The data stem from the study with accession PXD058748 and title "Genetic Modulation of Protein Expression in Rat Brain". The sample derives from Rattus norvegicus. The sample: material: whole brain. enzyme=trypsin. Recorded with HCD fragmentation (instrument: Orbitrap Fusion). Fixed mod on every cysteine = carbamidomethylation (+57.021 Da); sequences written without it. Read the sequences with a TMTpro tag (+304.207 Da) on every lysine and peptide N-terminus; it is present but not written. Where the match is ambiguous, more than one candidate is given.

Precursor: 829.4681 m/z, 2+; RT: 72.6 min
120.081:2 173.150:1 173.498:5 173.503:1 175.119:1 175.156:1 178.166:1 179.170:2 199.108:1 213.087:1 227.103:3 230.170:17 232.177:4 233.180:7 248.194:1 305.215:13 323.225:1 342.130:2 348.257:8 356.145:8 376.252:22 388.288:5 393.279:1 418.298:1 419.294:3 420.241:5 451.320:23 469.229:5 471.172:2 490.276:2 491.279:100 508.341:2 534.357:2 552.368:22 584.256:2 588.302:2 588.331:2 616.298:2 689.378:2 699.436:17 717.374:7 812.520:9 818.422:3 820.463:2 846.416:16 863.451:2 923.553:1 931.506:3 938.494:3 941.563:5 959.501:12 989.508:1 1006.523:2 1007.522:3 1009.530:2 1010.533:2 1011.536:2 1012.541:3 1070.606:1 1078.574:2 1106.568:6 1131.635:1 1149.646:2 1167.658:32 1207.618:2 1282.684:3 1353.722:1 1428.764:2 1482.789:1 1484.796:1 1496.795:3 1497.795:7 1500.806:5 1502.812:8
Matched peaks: b2 (491.28), y7 (1167.66), y1 (451.32), y2 (552.37), b1 (376.25), y3 (699.44), b5 (846.42), tag ion (305.22), b6 (959.50), y4 (812.52), a1 (348.26), internal PEE (356.15), b4 (717.37), b7 (1106.57), y5 (941.56), internal PEEL (469.23), a5 (818.42), internal PE (227.10), a6 (931.51), y8 (1282.68), internal DPEE (471.17), b8 (1207.62), precursor-H2O^2 (820.46), internal DPE (342.13), a7 (1078.57), a4 (689.38), y7-H2O (1149.65), internal PEELF (616.30), y2-H2O (534.36), Imm-F (120.08), b3 (588.33), internal PE-CO (199.11), y6 (1070.61), internal DP (213.09), y5-H2O (923.55)
Putative IDs:
  ADPEELFTK | 99%
Mods: only the fixed ones
Chemical formula: C63[13C]14H122N12[15N]4O23
Explained intensity: 75%
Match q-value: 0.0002